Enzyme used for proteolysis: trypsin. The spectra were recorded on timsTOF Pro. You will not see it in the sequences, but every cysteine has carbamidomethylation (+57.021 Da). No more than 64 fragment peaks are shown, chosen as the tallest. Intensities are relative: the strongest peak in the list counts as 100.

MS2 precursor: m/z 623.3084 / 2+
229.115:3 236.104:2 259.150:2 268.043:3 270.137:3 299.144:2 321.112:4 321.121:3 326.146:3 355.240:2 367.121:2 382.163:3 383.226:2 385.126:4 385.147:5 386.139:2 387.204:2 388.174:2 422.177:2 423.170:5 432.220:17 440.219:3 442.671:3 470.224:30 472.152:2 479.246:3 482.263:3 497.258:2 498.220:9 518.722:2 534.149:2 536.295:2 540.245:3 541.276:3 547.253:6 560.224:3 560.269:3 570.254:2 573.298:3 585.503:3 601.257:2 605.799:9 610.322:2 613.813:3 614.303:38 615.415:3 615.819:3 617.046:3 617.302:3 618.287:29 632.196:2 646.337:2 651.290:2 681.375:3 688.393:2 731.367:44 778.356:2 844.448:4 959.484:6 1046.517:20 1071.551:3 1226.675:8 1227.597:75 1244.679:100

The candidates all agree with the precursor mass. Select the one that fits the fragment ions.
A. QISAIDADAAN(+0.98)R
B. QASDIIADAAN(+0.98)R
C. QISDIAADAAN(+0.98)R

QASDIIADAAN(+0.98)R (B). The number of matched b and y ions is 3 for A, 7 for B and 3 for C.

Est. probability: 95%
Ions assigned: 432.220 y4, 498.220 b5-NH3, 547.253 y5, 601.257 y6-NH3, 610.322 b6-H2O, 614.303 precursor-H2O^2, 618.287 y6, 731.367 y7, 844.448 y8, 959.484 y9, 1046.517 y10